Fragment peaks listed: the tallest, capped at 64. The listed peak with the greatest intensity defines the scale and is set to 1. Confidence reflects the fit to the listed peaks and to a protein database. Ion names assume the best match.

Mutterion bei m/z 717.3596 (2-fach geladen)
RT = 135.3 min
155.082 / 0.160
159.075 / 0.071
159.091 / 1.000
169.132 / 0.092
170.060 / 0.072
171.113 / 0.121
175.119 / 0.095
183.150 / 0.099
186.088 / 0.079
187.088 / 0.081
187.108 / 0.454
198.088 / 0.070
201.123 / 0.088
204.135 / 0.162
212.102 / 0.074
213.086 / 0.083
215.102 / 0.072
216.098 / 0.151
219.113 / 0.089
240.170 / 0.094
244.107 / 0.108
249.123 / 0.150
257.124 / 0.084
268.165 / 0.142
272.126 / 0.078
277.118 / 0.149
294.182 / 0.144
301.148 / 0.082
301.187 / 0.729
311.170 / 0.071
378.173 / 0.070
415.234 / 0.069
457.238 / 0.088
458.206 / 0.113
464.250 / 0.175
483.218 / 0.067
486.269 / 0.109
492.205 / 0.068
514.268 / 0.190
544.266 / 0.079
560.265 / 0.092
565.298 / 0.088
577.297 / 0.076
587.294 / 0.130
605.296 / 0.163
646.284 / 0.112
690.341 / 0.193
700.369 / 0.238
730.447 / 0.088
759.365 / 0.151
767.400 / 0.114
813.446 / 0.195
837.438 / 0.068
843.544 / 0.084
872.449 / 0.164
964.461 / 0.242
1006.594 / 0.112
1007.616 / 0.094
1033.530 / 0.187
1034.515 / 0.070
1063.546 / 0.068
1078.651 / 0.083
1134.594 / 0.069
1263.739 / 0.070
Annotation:
m/z 294.182: y2
m/z 457.238: y3
m/z 514.268: y4
m/z 700.369: y6
m/z 813.446: y7
m/z 1033.530: y9
m/z 215.102: b2
m/z 458.206: b4
m/z 187.108: a2
m/z 159.091: imm W
Proposed peptide: DVWGYISVGYFK - almost certain
Mods: none
Molecular formula: C71H96N14O18
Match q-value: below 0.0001
From protein: Adenylosuccinate lyase (purB, Q1LJ47)
Species: Cupriavidus metallidurans
Observed mass: 1432.705 Da
Order not shown by the fragments: D1-V2, S7-V8, F11-K12

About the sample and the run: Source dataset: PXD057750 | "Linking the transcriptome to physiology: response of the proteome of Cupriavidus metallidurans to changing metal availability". This one is from Cupriavidus metallidurans CH34. Recorded for this sample: medium: Tris-buffered mineral salt medium with sodium gluconate. Protease used: trypsin. Instrument: Orbitrap Exploris 480 (fragmentation by HCD).